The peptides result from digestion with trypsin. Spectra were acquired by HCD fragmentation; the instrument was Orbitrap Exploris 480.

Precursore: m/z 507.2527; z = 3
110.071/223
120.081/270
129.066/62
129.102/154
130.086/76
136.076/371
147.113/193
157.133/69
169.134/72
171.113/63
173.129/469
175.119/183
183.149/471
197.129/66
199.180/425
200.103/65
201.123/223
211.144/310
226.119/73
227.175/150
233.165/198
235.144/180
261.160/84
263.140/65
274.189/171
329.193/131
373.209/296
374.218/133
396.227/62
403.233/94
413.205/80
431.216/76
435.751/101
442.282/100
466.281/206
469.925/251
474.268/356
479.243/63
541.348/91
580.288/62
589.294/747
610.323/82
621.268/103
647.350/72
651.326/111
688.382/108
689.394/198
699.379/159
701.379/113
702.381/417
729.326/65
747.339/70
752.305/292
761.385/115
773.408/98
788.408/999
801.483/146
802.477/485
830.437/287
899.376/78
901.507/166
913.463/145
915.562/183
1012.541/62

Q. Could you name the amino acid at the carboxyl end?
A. Arginine (R)

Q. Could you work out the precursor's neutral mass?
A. The calculation (m/z − 1.00728) × 3 returns 1518.736 Da.

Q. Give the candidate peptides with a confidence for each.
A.
  TVETMQGALDAEVR 0.99

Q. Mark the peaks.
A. 589.294: y5; 173.129: a2; 702.381: y6; 474.268: y4; 830.437: y8; 201.123: b2; 175.119: y1; 274.189: y2; 773.408: y7; 403.233: y3; 413.205: b4-H2O; 431.216: b4; 747.339: b7; 729.326: b7-H2O
Further peaks fit a co-eluting peptide: LLSC[Carbamidomethyl]VLGPR/2 at m/z 507.79, with 227.175: b2; 329.193: y3; 541.348: y5; 701.379: y6; 788.408: y7